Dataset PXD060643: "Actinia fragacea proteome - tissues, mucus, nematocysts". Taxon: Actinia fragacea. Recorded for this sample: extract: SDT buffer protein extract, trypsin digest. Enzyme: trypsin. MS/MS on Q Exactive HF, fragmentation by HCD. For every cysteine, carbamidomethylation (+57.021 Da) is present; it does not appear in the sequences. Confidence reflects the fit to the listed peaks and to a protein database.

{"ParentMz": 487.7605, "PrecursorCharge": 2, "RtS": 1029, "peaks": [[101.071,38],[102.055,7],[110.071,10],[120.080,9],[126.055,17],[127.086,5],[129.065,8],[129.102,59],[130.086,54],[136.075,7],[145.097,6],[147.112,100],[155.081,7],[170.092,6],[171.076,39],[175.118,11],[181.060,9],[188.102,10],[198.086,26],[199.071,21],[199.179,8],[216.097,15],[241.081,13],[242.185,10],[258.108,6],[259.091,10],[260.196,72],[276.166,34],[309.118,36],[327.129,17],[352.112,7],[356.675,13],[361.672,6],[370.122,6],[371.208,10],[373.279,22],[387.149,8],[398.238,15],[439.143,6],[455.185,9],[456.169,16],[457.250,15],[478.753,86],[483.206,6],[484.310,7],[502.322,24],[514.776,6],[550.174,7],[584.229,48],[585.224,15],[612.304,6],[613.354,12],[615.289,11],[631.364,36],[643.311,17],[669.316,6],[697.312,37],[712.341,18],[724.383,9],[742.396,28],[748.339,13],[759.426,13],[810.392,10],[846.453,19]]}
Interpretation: QSQEEILK 0.99
Mods: none
Calculated monoisotopic mass: 973.5080 Da
Backbone bonds with an ion: 7 of 7
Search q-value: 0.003
Protein: GRIP and coiled-coil domain-containing protein 2-like (LOC116301995, A0A6P8IJG5)
Measured neutral mass: 973.506 Da
Order not shown by the fragments: none
Ion assignments:
147.112	y1+
478.753	prec-H2O++
260.196	y2+
129.102	y1-H2O+
130.086	y1-NH3+
584.229	b5-H2O+
101.071	a1+
697.312	b6-H2O+
631.364	y5+
742.396	y6-NH3+
198.086	b2-H2O+
502.322	y4+
373.279	y3+
199.071	b2-NH3+
846.453	y7+
327.129	b3-NH3+
456.169	b4-NH3+
216.097	b2+
759.426	y6+
241.081	EE-H2O internal
613.354	y5-H2O+
259.091	EE internal
371.208	y6-H2O++
810.392	b7-H2O+
188.102	a2+
242.185	y2-H2O+
455.185	b4-H2O+
387.149	QEE internal
484.310	y4-H2O+
102.055	imm E
258.108	QE internal